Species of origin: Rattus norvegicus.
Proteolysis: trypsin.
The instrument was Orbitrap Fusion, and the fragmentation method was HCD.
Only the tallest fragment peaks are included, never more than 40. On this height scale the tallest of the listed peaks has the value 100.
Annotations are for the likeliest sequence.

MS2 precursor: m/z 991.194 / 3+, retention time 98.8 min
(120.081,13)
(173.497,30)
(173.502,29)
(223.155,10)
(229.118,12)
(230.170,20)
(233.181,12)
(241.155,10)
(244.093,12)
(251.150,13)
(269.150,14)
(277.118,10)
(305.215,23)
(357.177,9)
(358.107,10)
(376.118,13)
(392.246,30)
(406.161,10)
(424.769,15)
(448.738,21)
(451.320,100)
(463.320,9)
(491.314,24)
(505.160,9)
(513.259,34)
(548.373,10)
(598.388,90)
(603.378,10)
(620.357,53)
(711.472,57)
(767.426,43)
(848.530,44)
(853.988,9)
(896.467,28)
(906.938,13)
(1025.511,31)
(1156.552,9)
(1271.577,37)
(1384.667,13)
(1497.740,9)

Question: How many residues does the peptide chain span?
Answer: 20 amino acid residues.

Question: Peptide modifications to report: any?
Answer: Yes, the peptide has a TMTpro tag on the N-terminus and a TMTpro tag on K20.

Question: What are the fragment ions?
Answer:
120.08,imm F
223.16,internal HL-CO
229.12,internal VE
244.09,internal DQ
251.15,internal HL
277.12,internal EF
305.22,intact tag
357.18,internal LDQ
358.11,internal EMD-H2O
376.12,internal EMD
392.25,b1
406.16,internal EFE
424.77,y4 2+
451.32,y1
463.32,a2
491.31,b2
505.16,internal EEMD
598.39,y2
620.36,b3
711.47,y3
767.43,b4
848.53,y4
896.47,b5
1025.51,b6
1156.55,b7
1271.58,b8
1384.67,b9
1497.74,b10

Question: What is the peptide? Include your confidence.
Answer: (+304.21)-SVEFEEMDILDQAALQHLFK(+304.21)
Match probability: 99%